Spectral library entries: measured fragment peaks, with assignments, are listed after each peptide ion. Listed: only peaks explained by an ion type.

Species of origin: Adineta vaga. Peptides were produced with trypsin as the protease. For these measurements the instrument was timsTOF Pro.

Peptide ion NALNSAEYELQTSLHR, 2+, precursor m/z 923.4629
282.1429 ... 17 [b3-NH3+]
299.1685 ... 29 [b3+]
312.1772 ... 31 [y2+]
413.2098 ... 15 [b4+]
425.2699 ... 24 [y3+]
500.2409 ... 21 [b5+]
512.2938 ... 29 [y4+]
571.2930 ... 15 [b6+]
613.3460 ... 32 [y5+]
683.3031 ... 20 [b7-NH3+]
708.3444 ... 13 [y12-H2O++]
741.4014 ... 88 [y6+]
774.3876 ... 14 [y13++]
830.9214 ... 31 [y14++]
836.4016 ... 13 [b15++]
836.9065 ... 19 [b15++ isotope]
854.4866 ... 74 [y7+]
914.4482 ... 40 [prec-H2O++]
914.9456 ... 67 [prec-NH3++]
915.4467 ... 100 [prec-NH3++ isotope]
983.5312 ... 51 [y8+]
1146.5887 ... 90 [y9+]
1275.6302 ... 34 [y10+]
1346.6837 ... 19 [y11+]
Estimated confidence: 0.99